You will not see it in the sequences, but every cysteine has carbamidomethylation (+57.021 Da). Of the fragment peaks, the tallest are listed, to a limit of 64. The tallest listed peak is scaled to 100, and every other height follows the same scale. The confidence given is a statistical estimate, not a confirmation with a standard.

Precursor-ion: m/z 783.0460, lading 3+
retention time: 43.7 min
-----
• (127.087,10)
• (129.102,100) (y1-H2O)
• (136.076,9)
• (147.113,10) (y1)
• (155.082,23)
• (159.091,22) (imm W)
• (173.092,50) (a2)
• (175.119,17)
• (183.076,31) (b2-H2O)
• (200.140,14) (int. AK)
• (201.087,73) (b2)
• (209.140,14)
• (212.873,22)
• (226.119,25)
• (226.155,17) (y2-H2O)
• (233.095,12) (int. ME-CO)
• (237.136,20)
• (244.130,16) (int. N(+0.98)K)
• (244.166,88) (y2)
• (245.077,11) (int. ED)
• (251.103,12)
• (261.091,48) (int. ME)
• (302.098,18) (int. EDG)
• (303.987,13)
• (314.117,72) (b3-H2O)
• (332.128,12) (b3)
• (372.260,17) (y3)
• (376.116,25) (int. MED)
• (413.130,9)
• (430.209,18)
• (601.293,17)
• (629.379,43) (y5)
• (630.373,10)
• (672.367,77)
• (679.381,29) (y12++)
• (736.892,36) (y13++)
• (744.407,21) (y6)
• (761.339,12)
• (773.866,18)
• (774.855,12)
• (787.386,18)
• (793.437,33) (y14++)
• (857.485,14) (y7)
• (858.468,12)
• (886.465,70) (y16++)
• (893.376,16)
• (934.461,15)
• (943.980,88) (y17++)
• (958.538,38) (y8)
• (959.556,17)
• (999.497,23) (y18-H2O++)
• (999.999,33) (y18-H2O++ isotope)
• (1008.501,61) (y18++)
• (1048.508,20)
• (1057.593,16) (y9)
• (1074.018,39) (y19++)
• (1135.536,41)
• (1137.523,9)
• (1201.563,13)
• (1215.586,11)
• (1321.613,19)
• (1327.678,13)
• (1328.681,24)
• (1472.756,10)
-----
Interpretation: EAMEDGEIDGN(+0.98)KVTLDWAKPK
ID confidence: high
Formula: C101H159N25O37S
Monoisotopic mass: 2346.1049 Da
Precursor error: +4.8 ppm
Share of listed intensity explained: 67%
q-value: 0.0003
Taxon: Homo sapiens
Neutral mass: 2346.116 Da
Order not fixed by the main ion series: E1-A2, G6-E7, G10-K12, W17-A18

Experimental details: Taxon: Homo sapiens. Sample details: strain: RD cell line; EV-A71 strain H; material: cells; medium: DMEM with 2% FBS; treatment: EV-A71 infection + Pien Tze Huang; dose: 20 µg/mL Pien Tze Huang; MOI 0.01; time: 24 h. Digestion enzyme: trypsin. MS2 spectra: HCD, acquired on Q Exactive HF.